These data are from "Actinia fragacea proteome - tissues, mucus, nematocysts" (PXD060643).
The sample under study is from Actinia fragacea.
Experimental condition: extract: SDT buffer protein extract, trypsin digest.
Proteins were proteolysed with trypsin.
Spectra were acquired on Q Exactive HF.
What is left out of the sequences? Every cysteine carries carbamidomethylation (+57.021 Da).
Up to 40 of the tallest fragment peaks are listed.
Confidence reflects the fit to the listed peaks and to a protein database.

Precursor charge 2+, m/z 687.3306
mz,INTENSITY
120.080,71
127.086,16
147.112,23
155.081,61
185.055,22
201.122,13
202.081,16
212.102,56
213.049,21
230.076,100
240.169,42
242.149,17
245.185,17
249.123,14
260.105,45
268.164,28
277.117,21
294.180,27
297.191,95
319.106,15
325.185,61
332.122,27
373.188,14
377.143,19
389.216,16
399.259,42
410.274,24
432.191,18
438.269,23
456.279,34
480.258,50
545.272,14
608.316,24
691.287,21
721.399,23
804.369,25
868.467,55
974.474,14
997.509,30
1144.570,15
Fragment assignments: y1 +K = 147.112, y2 +F = 294.180, y3 +W = 480.258, y4 +Q = 608.316, y5 +L = 721.399, y6 +F = 868.467, y7 +E = 997.509, y8 +F = 1144.570, b2 +DN = 230.076, b3 +F = 377.143, b2-NH3 = 213.049, a2 = 202.081, internal FLQ = 389.216, immonium F = 120.080
Best candidate: DNFEFLQWFK
Confidence in the match: 99%
Runners-up: none
Chemical formula: C68H88N14O17
Theoretical neutral mass: 1372.6452 Da
Precursor mass error: +1.1 ppm
Protein: Microtubule-associated protein RP/EB family member 1-like (LOC116288783, A0A6P8H7L8)
Residues: 103-112
Specificity: one end was not made by the enzyme
Order not fixed by the main ion series: D1-N2